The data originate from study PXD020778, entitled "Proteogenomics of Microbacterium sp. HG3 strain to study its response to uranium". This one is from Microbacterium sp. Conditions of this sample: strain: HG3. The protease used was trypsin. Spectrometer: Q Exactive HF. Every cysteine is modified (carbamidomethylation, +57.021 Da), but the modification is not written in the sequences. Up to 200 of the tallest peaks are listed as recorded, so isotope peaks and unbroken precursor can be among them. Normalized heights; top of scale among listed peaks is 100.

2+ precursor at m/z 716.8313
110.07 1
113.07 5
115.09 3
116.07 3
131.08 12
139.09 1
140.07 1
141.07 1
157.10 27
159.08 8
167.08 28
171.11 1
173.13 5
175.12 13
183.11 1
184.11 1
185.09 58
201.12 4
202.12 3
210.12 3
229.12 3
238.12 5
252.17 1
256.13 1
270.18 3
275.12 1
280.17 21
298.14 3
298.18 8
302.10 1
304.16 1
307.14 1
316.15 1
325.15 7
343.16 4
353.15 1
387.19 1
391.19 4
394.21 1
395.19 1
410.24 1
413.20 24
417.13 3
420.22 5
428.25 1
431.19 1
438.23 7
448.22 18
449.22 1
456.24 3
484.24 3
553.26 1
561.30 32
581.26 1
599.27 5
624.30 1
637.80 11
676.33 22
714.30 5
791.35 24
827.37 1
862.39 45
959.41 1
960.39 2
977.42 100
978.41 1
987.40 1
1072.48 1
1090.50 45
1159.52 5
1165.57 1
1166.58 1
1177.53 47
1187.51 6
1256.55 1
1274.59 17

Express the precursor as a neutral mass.
1431.648 Da. Working: subtract the proton mass 1.00728 from the m/z, then multiply by 2.

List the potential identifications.
GTPSIDADDIGSER
ID confidence: firm
Lower-ranked matches: none close

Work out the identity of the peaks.
131.08 [a2+] | 141.07 [b2-H2O+] | 157.10 [internal PS-CO] | 159.08 [b2+] | 167.08 [internal PS-H2O] | 171.11 [internal IG] | 173.13 [internal SI-CO] | 175.12 [y1+] | 183.11 [internal SI-H2O] | 185.09 [internal PS] | 201.12 [internal SI] | 229.12 [internal ID] | 238.12 [b3-H2O+] | 256.13 [b3+] | 280.17 [internal PSI-H2O] | 298.14 [internal SID-H2O] | 298.18 [internal PSI] | 302.10 [internal DAD] | 304.16 [y2+] | 316.15 [internal SID] | 325.15 [b4-H2O+] | 343.16 [b4+] | 387.19 [internal SIDA] | 391.19 [y3+] | 413.20 [internal PSID] | 417.13 [internal DADD] | 428.25 [a5+] | 431.19 [y4-NH3+] | 438.23 [b5-H2O+] | 448.22 [y4+] | 449.22 [y4+ isotope] | 456.24 [b5+] | 484.24 [internal PSIDA] | 553.26 [b6-H2O+] | 561.30 [y5+] | 599.27 [internal PSIDAD] | 624.30 [b7-H2O+] | 637.80 [y12++] | 676.33 [y6+] | 791.35 [y7+] | 862.39 [y8+] | 959.41 [y9-H2O+] | 960.39 [y9-NH3+] | 977.42 [y9+] | 978.41 [y9+ isotope] | 1072.48 [y10-H2O+] | 1090.50 [y10+] | 1159.52 [y11-H2O+] | 1177.53 [y11+] | 1274.59 [y12+]

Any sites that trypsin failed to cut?
No, none.

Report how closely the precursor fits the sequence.
Computed m/z 716.8312, giving +0.2 ppm error.

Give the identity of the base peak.
The ion at m/z 977.42 is y9+, corresponding to the last 9 residues (DADDIGSER), charge 1+.